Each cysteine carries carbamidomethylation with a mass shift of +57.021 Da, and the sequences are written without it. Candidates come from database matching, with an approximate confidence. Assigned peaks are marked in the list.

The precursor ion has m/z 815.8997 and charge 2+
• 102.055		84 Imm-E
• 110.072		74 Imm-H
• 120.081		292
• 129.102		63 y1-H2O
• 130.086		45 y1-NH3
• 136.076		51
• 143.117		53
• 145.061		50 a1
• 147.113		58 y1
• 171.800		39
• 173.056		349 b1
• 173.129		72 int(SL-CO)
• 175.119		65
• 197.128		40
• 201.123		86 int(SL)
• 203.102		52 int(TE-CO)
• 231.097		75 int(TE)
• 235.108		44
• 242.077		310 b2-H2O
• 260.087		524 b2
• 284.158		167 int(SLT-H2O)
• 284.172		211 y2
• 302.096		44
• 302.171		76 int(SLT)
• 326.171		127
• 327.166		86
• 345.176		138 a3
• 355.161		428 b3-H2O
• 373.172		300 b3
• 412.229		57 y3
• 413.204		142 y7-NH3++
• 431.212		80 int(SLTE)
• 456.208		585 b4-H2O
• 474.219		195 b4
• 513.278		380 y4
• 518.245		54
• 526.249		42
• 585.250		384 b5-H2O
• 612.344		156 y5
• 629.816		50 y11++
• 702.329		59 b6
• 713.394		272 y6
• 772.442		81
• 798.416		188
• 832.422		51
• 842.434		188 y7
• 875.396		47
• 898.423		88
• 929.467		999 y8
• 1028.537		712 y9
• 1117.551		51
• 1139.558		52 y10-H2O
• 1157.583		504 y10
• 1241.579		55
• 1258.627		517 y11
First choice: [Carbamyl]-ESLTEVSETVTQHK
How sure: 90%
Error: +0.2 ppm
Matched intensity: 85%
Backbone bonds with an ion: 13 of 13
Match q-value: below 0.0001
Precursor neutral mass: 1629.785 Da

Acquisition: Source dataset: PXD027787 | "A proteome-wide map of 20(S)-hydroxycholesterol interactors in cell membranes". The specimen is from Mus musculus. Experimental condition: strain: NIH3T3; material: cell lysate; extract: biotinylated 20(S)-hydroxycholesterol probe pulldown. Digestion: trypsin. The data were collected using HCD fragmentation.